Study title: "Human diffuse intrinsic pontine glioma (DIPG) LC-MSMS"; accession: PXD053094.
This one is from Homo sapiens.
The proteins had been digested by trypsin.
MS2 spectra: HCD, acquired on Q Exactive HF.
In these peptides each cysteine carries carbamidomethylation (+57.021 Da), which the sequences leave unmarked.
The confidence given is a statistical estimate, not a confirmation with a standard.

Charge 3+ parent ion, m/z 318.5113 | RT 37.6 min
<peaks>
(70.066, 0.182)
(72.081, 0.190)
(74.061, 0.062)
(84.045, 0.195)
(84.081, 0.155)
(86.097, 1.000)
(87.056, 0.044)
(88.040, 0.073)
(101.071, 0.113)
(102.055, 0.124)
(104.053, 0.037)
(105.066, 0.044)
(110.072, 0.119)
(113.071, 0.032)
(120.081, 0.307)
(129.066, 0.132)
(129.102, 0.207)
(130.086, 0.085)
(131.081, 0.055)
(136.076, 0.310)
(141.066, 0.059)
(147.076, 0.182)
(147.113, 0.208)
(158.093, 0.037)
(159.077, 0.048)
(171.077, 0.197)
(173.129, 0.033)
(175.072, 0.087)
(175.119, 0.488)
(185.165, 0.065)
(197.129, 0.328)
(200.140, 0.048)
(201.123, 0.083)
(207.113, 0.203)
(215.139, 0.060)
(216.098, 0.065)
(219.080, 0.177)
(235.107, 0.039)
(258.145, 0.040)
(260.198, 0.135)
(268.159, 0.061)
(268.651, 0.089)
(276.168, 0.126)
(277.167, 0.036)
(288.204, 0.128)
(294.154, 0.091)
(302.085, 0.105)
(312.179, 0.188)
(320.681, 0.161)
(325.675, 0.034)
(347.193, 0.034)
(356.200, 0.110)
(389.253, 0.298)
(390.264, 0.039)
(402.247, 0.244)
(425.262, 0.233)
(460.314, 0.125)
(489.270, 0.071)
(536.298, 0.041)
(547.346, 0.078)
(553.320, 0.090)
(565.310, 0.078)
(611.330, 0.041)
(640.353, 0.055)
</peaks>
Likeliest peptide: ELASQIHR, 99%
Chemical formula: C40H68N14O13
Intensity explained: 37%
Bond coverage: 6 of 7
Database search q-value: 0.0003
Identified fragments: 84.045 [imm E-H2O] | 86.097 [imm L/I] | 101.071 [imm Q] | 102.055 [a1] | 110.072 [imm H] | 158.093 [y1-NH3] | 175.119 [y1] | 215.139 [a2] | 268.651 [y4-NH3^2] | 277.167 [y4^2] | 312.179 [y2] | 320.681 [y5^2] | 347.193 [y6-H2O^2] | 356.200 [y6^2] | 425.262 [y3] | 536.298 [y4-NH3] | 553.320 [y4] | 640.353 [y5]